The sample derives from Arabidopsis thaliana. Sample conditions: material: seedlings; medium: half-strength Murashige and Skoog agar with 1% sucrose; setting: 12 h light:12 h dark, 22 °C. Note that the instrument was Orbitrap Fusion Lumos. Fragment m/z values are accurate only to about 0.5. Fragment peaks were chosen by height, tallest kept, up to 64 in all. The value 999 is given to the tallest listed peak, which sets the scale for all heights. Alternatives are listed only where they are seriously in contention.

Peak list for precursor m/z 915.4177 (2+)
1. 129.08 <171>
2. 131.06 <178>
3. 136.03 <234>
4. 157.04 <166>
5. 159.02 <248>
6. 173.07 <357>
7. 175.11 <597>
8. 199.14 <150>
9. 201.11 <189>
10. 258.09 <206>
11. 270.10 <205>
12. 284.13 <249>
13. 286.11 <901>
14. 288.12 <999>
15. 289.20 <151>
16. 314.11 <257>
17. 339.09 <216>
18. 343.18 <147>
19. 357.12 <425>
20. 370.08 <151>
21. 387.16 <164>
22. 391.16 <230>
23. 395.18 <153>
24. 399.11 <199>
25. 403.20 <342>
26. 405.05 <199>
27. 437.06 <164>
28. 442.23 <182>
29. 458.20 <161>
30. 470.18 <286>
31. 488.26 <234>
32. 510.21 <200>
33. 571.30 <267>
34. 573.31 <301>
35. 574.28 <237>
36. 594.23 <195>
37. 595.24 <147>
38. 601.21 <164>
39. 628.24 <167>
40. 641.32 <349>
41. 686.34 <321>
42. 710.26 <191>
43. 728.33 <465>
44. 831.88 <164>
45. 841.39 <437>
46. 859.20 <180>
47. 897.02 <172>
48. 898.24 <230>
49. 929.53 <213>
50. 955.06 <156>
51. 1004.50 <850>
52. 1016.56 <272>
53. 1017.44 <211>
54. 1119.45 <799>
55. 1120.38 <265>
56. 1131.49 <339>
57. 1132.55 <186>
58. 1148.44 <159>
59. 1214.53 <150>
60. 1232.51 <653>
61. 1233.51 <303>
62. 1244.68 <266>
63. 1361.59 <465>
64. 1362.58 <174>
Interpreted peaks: y1 +R (175.11), y2 +I (288.12), y3 +D (403.20), y5 +GL (573.31), y6 +L (686.34), y8 +QD (929.53), y9 +S (1016.56), y10 +D (1131.49), y11 +L (1244.68), b2 +SL (201.11), y1-18 (157.04), b3-98 (270.10), b4-98 (357.12), b4-18 (437.06), b5-98 (488.26), b6-98 (601.21), a2 (173.07), y9 iso1 (1017.44), y10 iso1 (1132.55)
Peptide: SLS(+79.97)SMLDSQDLGLDIR [70%] / SLSS(+79.97)MLDSQDLGLDIR [15%] / S(+79.97)LSSMLDSQDLGLDIR [10%]
Measured neutral mass: 1828.821 Da